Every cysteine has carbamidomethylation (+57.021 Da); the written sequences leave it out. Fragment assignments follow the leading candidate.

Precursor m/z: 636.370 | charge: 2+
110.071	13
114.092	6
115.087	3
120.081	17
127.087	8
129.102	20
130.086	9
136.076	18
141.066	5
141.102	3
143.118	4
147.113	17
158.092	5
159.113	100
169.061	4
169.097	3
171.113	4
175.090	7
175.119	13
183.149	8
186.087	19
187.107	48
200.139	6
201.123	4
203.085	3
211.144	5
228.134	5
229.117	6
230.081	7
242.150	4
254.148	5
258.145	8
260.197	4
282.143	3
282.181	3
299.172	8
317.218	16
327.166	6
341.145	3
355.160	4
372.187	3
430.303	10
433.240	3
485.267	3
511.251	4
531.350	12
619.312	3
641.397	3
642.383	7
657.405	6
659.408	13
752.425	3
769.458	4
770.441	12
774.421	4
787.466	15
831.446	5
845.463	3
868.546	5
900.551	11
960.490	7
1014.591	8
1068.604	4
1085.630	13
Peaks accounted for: [(147.113, "y1"), (260.197, "y2"), (317.218, "y3"), (430.303, "y4"), (531.350, "y5"), (659.408, "y6"), (787.466, "y7"), (900.551, "y8"), (1014.591, "y9"), (1085.630, "y10"), (187.107, "b2"), (258.145, "b3"), (372.187, "b4"), (485.267, "b5"), (129.102, "y1-H2O"), (130.086, "y1-NH3"), (641.397, "y6-H2O"), (642.383, "y6-NH3"), (769.458, "y7-H2O"), (770.441, "y7-NH3"), (1068.604, "y10-NH3"), (169.097, "b2-H2O"), (355.160, "b4-NH3"), (159.113, "a2"), (143.118, "internal VA-CO"), (158.092, "internal AN-CO"), (171.113, "internal VA"), (186.087, "internal AN"), (200.139, "internal NL-CO"), (228.134, "internal NL"), (242.150, "internal LQ"), (299.172, "internal ANL")]
Interpretation: SVANLQQTLGLK 99%
PTMs: none; Elemental formula: C55H98N16O18; Bond coverage: 10 of 11; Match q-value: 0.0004; Precursor neutral mass: 1270.725 Da; Termini: one end was not made by the enzyme

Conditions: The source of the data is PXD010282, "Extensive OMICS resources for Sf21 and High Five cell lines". Species listed for the study: Spodoptera frugiperda and Trichoplusia ni. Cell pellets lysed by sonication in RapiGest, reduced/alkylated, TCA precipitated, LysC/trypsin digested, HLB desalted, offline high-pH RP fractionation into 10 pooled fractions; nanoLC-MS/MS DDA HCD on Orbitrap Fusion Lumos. Enzyme used for proteolysis: trypsin. The peak lists were processed by MaxQuant, which moves fragments of known charge to their 1+ m/z.